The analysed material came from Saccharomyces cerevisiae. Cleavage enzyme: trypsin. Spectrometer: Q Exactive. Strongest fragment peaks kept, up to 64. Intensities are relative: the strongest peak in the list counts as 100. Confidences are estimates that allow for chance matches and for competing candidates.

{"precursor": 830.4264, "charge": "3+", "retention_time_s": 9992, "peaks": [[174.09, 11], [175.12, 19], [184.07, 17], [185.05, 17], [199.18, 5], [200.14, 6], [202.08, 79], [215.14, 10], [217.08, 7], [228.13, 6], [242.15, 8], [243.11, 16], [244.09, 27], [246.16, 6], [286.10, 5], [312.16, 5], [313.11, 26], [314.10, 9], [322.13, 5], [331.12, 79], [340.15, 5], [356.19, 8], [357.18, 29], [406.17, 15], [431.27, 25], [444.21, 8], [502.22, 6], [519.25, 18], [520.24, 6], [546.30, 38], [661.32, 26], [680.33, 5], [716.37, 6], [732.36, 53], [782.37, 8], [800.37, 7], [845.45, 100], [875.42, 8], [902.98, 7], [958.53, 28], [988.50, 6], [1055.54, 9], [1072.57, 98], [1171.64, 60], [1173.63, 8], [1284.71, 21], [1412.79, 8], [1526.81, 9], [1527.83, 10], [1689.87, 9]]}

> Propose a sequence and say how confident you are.
NSEIDQLYNQLVNILADDQKR
Match confidence: 99%

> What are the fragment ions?
a(2) at 174.09; y(1) at 175.12; b(2)-H2O at 184.07; b(2)-NH3 at 185.05; int NI-CO at 200.14; b(2) at 202.08; int SE at 217.08; int NI at 228.13; int QL at 242.15; int NQ at 243.11; int DQ at 244.09; b(3)-H2O at 313.11; b(3)-NH3 at 314.10; b(3) at 331.12; int NQL at 356.19; int IDQ at 357.18; int YNQ at 406.17; y(3) at 431.27; b(4) at 444.21; int QLYN at 519.25; int DQLY at 520.24; y(4) at 546.30; y(5) at 661.32; y(6) at 732.36; b(7)-H2O at 782.37; b(7) at 800.37; y(7) at 845.45; y(8) at 958.53; y(9)-NH3 at 1055.54; y(9) at 1072.57; y(10) at 1171.64; y(11) at 1284.71; y(12) at 1412.79; y(13) at 1526.81; y(14) at 1689.87

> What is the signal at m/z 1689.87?
The ion observed at m/z 1689.87 is y(14). It represents the last 14 residues (YNQLVNILADDQKR), charge 1+.

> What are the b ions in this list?
b2, b3, b4 and b7.

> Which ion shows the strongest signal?
The peak at m/z 845.45 belongs to y(7), i.e. the last 7 residues (LADDQKR), charge 1+.